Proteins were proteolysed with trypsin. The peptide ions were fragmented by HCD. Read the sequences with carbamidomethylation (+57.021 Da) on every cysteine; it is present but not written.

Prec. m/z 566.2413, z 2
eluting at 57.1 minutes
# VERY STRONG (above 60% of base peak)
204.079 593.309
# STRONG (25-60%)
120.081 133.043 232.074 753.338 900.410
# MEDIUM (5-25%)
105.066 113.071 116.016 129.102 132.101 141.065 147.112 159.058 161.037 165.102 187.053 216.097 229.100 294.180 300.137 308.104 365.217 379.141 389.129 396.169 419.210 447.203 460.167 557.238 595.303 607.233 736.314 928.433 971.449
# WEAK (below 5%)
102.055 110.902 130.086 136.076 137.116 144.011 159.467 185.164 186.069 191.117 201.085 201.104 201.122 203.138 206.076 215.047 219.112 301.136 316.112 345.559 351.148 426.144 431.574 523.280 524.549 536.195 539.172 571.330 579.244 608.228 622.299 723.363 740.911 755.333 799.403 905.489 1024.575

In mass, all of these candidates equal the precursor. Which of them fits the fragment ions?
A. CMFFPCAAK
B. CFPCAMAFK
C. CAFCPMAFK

C (CAFCPMAFK).

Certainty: 99%
Peak identities: immonium F at 120.081 | y1-H2O at 129.102 | y1-NH3 at 130.086 | a1 at 133.043 | y1 at 147.112 | internal AF-CO at 191.117 | internal PM-CO at 201.104 | a2 at 204.079 | internal AF at 219.112 | internal PM at 229.100 | b2 at 232.074 | y2 at 294.180 | internal PMA at 300.137 | internal FC at 308.104 | a3 at 351.148 | y3 at 365.217 | b3 at 379.141 | internal CPM at 389.129 | internal PMAF at 447.203 | internal CPMA at 460.167 | internal FCPM at 536.195 | b4 at 539.172 | prec-H2O++ at 557.238 | y5 at 593.309 | y6-NH3 at 736.314 | y6 at 753.338 | y7 at 900.410 | y8 at 971.449